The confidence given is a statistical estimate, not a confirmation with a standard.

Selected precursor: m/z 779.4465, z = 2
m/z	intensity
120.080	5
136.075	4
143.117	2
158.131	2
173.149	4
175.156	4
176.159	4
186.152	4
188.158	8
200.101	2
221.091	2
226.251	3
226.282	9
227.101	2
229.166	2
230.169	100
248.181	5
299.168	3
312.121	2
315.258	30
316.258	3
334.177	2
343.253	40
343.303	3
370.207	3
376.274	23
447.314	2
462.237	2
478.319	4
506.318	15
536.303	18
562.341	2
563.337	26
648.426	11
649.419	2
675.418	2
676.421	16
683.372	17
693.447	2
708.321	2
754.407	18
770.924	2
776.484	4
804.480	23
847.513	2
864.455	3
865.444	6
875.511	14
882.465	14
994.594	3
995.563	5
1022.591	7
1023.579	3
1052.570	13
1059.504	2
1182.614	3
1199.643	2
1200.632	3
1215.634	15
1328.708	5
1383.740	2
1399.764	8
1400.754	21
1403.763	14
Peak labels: 376.274 y1, 536.303 y2, 683.372 y3, 754.407 y4, 882.465 y5, 995.563 y6, 1052.570 y7, 1215.634 y8, 343.253 b1, 506.318 b2, 563.337 b3, 676.421 b4, 804.480 b5, 875.511 b6, 1022.591 b7, 1182.614 b8, 865.444 y5-NH3, 315.258 a1, 478.319 a2, 648.426 a4, 776.484 a5, 994.594 a7, 770.924 parent-NH3++, 200.101 int. QA, 221.091 int. YG, 299.168 int. GIQ, 334.177 int. YGI, 370.207 int. GIQA, 120.080 F immonium, 136.075 Y immonium, 230.169 tag ion
Putative IDs:
#1 [+229.1629]-LYGIQAFC[+57.0215]K[+229.1629]: 0.99
Modified residues: a TMT 6/10/11-plex tag on the N-terminus, carbamidomethylation on C8 and a TMT 6/10/11-plex tag on K9; Formula: C67[13C]8H118N14[15N]2O17S; Bond coverage: 8 of 8; Taxon: Homo sapiens; Measured neutral mass: 1556.878 Da; Residues whose order the peaks leave open: none

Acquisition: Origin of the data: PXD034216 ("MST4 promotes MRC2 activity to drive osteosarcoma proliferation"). The sample originates from Homo sapiens. Sample details: strain: SaOS-2; material: osteosarcoma cells; tmt mix: MST4 overexpression and empty vector control, three replicates each. Protein cleavage by trypsin. The fragmentation method was HCD, and the measurements were made on Orbitrap Fusion.